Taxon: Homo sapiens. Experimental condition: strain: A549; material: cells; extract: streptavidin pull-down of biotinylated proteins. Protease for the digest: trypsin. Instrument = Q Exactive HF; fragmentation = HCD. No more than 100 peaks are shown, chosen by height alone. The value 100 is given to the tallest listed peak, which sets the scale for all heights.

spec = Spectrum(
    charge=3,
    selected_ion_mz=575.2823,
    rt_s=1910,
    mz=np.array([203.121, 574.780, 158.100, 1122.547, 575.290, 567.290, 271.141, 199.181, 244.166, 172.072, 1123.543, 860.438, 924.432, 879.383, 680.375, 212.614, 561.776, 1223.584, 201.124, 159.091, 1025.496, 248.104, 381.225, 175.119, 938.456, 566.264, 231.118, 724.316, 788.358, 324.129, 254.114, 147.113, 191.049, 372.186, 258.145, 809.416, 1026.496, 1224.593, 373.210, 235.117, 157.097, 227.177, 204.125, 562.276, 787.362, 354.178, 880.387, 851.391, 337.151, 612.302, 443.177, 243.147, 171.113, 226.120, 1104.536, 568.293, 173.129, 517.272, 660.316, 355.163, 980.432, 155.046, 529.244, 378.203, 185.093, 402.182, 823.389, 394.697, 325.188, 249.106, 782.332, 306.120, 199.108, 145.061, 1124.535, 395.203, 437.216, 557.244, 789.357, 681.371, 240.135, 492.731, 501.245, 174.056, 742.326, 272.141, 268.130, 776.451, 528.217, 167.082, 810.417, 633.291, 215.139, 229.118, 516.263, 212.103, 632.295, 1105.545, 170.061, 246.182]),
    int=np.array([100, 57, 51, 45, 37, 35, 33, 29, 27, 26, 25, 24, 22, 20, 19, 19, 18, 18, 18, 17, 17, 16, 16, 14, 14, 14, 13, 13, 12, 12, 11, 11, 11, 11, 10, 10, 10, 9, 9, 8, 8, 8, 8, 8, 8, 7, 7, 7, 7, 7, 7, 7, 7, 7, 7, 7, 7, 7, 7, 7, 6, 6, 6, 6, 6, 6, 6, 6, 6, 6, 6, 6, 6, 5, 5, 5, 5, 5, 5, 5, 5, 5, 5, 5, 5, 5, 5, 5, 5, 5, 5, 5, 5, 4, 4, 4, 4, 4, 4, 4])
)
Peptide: MVNGVTPSEELGEHPK
Confidence in the match: almost certain
Share of listed intensity explained: 44%; Cleavages seen: 12 of 15; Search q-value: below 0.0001; Residues whose order the peaks leave open: M1-V2, N3-G4, G12-E13
Explained peaks:
  147.113 y1
  203.121 a2
  204.125 a2 13C
  231.118 b2
  240.135 internal-GVT-H2O
  244.166 y2
  258.145 internal-GVT
  271.141 internal-VNG
  272.141 internal-VNG 13C
  306.120 internal-GEH-H2O
  324.129 internal-GEH
  372.186 internal-NGVT
  381.225 y3
  402.182 b4
  437.216 internal-LGEH
  443.177 internal-PSEE
  501.245 b5
  561.776 y10++
  562.276 y10++ 13C
  567.290 y5
  568.293 y5 13C
  612.302 y11++
  680.375 y6
  809.416 y7
  810.417 y7 13C
  938.456 y8
  1025.496 y9
  1026.496 y9 13C
  1104.536 y10-H2O
  1105.545 y10-H2O 13C
  1122.547 y10
  1123.543 y10 13C
  1223.584 y11
  1224.593 y11 13C